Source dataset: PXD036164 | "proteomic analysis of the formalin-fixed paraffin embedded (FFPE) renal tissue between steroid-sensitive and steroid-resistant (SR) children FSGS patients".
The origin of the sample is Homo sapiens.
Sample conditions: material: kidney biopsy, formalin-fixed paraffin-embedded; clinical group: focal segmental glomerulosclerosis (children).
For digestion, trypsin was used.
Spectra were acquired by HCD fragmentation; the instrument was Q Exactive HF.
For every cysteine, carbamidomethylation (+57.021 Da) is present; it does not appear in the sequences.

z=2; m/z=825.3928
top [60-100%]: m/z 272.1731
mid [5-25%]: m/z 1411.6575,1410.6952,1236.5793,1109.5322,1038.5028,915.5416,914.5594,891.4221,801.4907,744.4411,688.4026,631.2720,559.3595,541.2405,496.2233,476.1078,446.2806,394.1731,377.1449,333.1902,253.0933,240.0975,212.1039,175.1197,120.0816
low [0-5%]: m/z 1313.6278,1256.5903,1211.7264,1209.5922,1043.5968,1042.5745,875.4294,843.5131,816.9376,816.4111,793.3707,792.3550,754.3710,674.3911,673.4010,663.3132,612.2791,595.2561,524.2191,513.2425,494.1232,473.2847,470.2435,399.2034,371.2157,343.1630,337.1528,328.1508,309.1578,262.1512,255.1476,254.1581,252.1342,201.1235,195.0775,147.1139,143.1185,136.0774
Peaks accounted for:
175.1197,y1+ +R
272.1731,y2+ +P
663.3132,y5+ +FED
792.3550,y6+ +E
891.4221,y7+ +V
1038.5028,y8+ +F
1109.5322,y9+ +A
1256.5903,y10+ +F
1313.6278,y11+ +G
1410.6952,y12+ +P
754.3710,y13++ +P
240.0975,b2+ +(fo)-NP
337.1528,b3+ +P
394.1731,b4+ +G
541.2405,b5+ +F
612.2791,b6+ +A
255.1476,y2-NH3+
377.1449,b4-NH3+
524.2191,b5-NH3+
595.2561,b6-NH3+
212.1039,a2+
309.1578,a3+
252.1342,internal PPG
399.2034,internal PPGF
470.2435,internal PPGFA
120.0816,immonium F
Putative peptide: (fo)-NPPGFAFVEFEDPR (90%)
Calculated monoisotopic mass: 1648.7522 Da
Precursor mass error: +11.4 ppm
Backbone bonds with an ion: 11 of 13
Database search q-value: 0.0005
Stretches of unproven order: F10-D12